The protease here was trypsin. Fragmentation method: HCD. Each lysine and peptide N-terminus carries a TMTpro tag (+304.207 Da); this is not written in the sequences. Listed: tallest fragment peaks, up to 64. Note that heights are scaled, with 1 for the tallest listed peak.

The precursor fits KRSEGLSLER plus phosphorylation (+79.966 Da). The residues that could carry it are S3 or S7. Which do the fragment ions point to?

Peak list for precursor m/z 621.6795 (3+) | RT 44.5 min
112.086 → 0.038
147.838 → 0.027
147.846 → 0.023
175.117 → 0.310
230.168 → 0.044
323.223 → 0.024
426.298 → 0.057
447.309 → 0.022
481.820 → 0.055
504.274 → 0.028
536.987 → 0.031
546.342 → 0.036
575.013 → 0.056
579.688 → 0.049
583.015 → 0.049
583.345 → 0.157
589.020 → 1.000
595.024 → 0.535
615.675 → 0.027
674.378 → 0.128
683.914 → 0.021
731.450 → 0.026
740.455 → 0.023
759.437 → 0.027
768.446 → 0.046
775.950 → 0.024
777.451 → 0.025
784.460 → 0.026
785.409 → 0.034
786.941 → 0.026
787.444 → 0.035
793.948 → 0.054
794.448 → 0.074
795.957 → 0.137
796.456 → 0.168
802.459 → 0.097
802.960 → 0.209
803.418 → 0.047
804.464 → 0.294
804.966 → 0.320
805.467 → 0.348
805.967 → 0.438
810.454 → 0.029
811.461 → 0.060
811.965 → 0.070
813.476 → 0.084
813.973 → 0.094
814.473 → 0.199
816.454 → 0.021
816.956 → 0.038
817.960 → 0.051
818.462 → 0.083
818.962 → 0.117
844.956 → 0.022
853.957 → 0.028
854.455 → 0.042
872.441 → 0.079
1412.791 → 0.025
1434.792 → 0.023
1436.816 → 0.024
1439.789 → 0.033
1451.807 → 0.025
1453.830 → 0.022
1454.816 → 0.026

With the modification at S3, the peptide reads KRS(+79.97)EGLSLER. With the modification on S3 there is a fit to y_4 at 504.274, y_6 at 674.378 and y_7 at 803.418; with it on S7 there is not.

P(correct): 0.99
Ions assigned: precursor-H3PO4+++ = 589.020, y_1 = 175.117, y_6 = 674.378, y_8-H3PO4 = 872.441, b_3-H3PO4++ = 481.820, y_7 = 803.418, imm(R-NH3) = 112.086, b_4-H3PO4++ = 546.342, y_7-H2O = 785.409, y_4 = 504.274, precursor-H2O+++ = 615.675, b_8-H3PO4++ = 731.450, b_2++ = 447.309, b_9++ = 844.956